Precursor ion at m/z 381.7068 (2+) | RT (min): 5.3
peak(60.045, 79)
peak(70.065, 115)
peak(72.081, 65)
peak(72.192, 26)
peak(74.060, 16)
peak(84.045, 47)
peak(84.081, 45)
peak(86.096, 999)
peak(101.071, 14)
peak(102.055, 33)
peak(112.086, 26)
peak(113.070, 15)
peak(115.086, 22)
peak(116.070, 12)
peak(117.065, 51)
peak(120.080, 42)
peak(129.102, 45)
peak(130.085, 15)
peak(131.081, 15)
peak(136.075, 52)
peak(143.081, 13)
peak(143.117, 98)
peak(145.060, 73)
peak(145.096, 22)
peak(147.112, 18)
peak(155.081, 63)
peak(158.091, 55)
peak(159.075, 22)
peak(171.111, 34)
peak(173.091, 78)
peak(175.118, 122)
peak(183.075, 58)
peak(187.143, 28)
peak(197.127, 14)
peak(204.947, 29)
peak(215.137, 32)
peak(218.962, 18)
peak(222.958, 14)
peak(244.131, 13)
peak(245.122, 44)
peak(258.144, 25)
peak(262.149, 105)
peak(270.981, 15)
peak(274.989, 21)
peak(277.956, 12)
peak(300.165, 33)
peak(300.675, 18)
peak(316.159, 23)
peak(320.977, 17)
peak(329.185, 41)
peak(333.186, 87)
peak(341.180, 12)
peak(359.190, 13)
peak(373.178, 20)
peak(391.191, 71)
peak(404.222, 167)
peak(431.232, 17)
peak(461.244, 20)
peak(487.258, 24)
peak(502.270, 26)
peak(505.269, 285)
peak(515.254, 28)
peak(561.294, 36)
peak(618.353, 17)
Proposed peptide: SGLTAASR
How sure: 0.99
Competing matches: none close
Modifications: none
Calculated monoisotopic mass: 761.4032 Da
Error: -5.4 ppm
Share of listed intensity explained: 74%
Bond coverage: 6 of 7
Protein: Succinate dehydrogenase/fumarate reductase, flavoprotein subunit (sdhA or nadB, A0A0K2G833)
Measured neutral mass: 761.399 Da
Order taken from the database: S1-G2
Fragment matches: {"60.045": "a1", "74.060": "immonium T", "86.096": "immonium L/I", "112.086": "immonium R-NH3", "115.086": "AA-CO internal", "117.065": "a2", "131.081": "AS-CO internal", "143.081": "AA internal", "143.117": "GL-CO internal", "145.060": "b2", "145.096": "TA-CO internal", "155.081": "TA-H2O internal", "158.091": "y1-NH3", "159.075": "AS internal", "171.111": "GL internal", "173.091": "TA internal", "175.118": "y1", "187.143": "LT-CO internal", "197.127": "LT-H2O internal", "215.137": "LT internal", "244.131": "y5-H2O^2", "245.122": "y2-NH3", "258.144": "b3", "262.149": "y2", "300.675": "y6-H2O^2", "316.159": "y3-NH3", "329.185": "y7-H2O^2", "333.186": "y3", "341.180": "b4-H2O", "359.190": "b4", "404.222": "y4", "487.258": "y5-H2O", "505.269": "y5", "618.353": "y6"}

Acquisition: Taxon: Nitrospira moscoviensis. Protein digestion was performed with trypsin. Acquisition was done on Q Exactive.